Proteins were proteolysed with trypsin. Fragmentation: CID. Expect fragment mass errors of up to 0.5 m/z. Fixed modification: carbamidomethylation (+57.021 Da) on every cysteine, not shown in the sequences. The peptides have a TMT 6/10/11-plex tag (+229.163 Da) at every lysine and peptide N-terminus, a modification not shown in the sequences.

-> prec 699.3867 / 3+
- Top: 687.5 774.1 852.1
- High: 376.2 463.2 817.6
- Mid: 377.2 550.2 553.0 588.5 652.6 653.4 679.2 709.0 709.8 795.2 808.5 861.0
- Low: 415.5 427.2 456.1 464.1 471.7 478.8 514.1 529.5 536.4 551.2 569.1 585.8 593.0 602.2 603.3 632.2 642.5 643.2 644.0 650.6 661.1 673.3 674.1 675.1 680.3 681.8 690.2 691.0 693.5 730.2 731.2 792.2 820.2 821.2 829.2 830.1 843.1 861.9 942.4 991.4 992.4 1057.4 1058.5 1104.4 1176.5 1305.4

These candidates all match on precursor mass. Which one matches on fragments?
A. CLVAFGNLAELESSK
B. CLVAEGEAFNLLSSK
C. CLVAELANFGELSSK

Best fit: A
Per candidate, the matched b and y ions number 12 for A, 5 for B and 6 for C.

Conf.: 99%
Fragment ions: y1 (376.2), y2 (463.2), y3 (550.2), y4 (679.2), y7 (992.4), b3 (602.2), b4 (673.3), b7 (991.4), b8 (1104.4), b8(2+) (553.0), b9(2+) (588.5), b10(2+) (652.6), b11(2+) (709.8), b12(2+) (774.1), b13(2+) (817.6), b14(2+) (861.0), b13-18(2+) (808.5), b14-18(2+) (852.1), p-18(3+) (693.5), y1+i (377.2), y2+i (464.1), y3+i (551.2), y4+i (680.3)